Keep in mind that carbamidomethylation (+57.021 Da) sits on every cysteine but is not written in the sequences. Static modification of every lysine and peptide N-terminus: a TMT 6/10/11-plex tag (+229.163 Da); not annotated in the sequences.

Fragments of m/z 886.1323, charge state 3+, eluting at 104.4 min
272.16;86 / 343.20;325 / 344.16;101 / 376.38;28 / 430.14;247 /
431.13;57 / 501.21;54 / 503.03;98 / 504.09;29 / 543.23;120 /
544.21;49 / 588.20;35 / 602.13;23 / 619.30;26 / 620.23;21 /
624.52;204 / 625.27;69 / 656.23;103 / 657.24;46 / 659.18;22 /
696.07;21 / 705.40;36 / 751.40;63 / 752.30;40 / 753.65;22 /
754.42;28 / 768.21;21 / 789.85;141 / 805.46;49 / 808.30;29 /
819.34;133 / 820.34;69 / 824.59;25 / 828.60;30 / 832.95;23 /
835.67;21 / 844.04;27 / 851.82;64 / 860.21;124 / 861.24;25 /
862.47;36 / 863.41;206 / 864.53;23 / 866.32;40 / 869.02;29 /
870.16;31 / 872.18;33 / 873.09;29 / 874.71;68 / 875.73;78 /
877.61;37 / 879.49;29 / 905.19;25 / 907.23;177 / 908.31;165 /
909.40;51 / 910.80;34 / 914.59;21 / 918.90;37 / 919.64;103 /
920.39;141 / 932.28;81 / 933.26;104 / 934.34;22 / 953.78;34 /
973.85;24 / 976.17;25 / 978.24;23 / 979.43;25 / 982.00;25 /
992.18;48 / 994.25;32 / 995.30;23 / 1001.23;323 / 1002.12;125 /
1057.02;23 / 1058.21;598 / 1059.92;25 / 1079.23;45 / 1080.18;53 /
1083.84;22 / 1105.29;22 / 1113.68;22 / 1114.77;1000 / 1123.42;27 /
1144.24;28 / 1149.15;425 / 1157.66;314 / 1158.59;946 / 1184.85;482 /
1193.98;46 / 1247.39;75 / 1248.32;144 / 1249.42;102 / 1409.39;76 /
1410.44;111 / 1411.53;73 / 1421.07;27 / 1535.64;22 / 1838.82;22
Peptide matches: {"SLASYGVSQDGDPAFLYLLSAPR": "secure, 99%"}
Mods: only the fixed ones
Theoretical neutral mass: 2655.3747 Da
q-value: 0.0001
Species: Mus musculus
Stretches of unproven order: S1-A3, V7-D12, P13-A14, L19-S20, A21-R23
Peak labels:
y2 or y5^2 272.16
y3 343.20
y4 or b2 430.14
b3 501.21
y5 543.23
y5 isotope 544.21
b4 588.20
y11^2 624.52
y6 656.23
y6 isotope 657.24
b12^2 705.40
b5 751.40
b5 isotope 752.30
b14^2 789.85
b6 808.30
y7 819.34
y7 isotope 820.34
b15^2 863.41
b16^2 919.64
y8 932.28
b17^2 1001.23
b20^2 1157.66

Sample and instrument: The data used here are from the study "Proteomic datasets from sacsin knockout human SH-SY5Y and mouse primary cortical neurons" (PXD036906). Sample species: Mus musculus. The peptides result from digestion with trypsin. Fragmentation type: CID. The fragment scans are low resolution (about ±0.5 m/z).